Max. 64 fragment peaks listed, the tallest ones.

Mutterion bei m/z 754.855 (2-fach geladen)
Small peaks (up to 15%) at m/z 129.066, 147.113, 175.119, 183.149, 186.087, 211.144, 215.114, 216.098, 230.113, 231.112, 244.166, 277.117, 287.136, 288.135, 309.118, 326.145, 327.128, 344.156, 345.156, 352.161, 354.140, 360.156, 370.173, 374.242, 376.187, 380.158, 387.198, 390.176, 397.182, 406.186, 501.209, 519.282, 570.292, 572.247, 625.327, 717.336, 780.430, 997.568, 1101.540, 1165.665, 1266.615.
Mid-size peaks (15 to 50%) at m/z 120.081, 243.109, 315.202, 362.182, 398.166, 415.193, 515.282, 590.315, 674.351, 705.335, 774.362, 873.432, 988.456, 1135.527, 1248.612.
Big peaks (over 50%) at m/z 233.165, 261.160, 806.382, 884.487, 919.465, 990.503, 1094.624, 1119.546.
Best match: GAGGFEALTDALC(+57.02)AR
Match probability: 90%
Chemical formula: C63H101N19O22S; Intensity explained: 36%; Bond coverage: 10 of 14; Specificity: one end was not made by the enzyme
Assigned peaks: 806.382 y7, 990.503 y9, 919.465 y8, 1119.546 y10, 120.081 imm. F, 705.335 y6, 362.182 a5, 1248.612 y11-H2O, 243.109 b4, 406.186 y3, 390.176 b5, 1101.540 y10-H2O, 175.119 y1, 186.087 b3, 1266.615 y11, 501.209 b6-H2O, 129.066 b2, 572.247 b7-H2O, 215.114 a4

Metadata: organism=Methylocystis hydrogenophila. Experimental condition: strain: SC2; material: cells. Proteins were proteolysed with trypsin. For these measurements the instrument was Q Exactive.